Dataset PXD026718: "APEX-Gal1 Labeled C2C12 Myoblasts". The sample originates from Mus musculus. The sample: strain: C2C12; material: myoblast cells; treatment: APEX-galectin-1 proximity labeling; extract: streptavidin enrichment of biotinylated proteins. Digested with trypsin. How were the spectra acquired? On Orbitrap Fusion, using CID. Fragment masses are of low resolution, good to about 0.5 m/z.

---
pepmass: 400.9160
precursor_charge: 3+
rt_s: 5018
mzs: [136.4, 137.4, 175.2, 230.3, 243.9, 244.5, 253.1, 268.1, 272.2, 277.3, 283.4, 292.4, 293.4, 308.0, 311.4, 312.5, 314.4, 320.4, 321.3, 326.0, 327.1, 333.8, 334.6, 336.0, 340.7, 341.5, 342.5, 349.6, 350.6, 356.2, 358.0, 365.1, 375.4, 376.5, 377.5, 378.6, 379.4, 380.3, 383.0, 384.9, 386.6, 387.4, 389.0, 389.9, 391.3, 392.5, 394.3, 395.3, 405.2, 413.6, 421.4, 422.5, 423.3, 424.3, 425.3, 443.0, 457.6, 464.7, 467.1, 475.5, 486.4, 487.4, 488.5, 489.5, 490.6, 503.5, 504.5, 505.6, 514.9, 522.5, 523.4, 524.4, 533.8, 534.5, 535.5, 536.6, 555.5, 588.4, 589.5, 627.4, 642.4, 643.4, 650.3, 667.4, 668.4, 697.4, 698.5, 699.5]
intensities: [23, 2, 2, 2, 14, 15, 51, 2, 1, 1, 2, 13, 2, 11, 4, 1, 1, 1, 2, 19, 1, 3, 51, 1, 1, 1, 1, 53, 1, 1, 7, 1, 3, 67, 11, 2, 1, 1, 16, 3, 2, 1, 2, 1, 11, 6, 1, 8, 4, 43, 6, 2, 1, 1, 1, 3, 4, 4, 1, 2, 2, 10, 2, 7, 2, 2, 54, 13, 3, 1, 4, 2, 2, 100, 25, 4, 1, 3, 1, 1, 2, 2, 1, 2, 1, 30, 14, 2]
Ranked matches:
* HLGLLYQK(+229.16) - 0.80
Measured neutral mass: 1199.726 Da
Assignments:
- b5, 534.5
- y1, 376.5
- y2, 504.5
- b6++, 349.6
- y2++, 253.1
- y3++, 334.6
- b7++, 413.6
- b6, 697.4
- b5 isotope, 535.5
- immonium Y, 136.4
- b6 isotope, 698.5
- y2 isotope, 505.6
- y1 isotope, 377.5
- y2-NH3, 487.4
- p-H2O+++, 395.3
- b4, 421.4
- b4 isotope, 422.5
- y2-NH3 isotope, 488.5